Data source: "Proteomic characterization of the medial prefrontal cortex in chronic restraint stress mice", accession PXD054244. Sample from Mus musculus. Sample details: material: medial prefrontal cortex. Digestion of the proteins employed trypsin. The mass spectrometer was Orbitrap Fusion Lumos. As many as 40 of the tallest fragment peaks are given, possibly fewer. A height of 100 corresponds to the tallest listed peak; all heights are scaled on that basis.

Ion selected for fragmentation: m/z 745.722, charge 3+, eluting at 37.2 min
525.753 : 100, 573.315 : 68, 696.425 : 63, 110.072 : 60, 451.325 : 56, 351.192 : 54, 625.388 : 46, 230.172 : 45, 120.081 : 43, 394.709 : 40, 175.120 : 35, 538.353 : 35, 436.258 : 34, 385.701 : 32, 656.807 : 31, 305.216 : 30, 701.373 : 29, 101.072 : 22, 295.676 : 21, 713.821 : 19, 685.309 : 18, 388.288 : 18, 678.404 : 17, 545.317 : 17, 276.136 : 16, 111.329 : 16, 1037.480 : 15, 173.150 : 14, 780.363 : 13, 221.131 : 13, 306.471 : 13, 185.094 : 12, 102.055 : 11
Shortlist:
1) (tmtpro)-MHQSFDFDGGIASSK(tmtpro) (0.99)
Modifications: a TMTpro tag on the N-terminus and a TMTpro tag on K15
Molecular formula: C86[13C]14H153N21[15N]4O30S
Backbone bonds with an ion: 12 of 14
Protein match: Prickle-like protein 2 (Prickle2, Q80Y24)
Position in protein: 640-654
Precursor neutral mass: 2234.144 Da
Identified fragments:
* 101.072 = Imm-Q
* 110.072 = Imm-H
* 120.081 = Imm-F
* 305.216 = whole tag
* 351.192 = b3^2+
* 385.701 = b4-H2O^2+
* 394.709 = b4^2+
* 436.258 = b1
* 451.325 = y1
* 525.753 = b6^2+
* 538.353 = y2
* 545.317 = a2
* 573.315 = b2
* 625.388 = y3
* 656.807 = b8^2+
* 678.404 = y4-H2O
* 685.309 = b9^2+
* 696.425 = y4
* 701.373 = b3
* 713.821 = b10^2+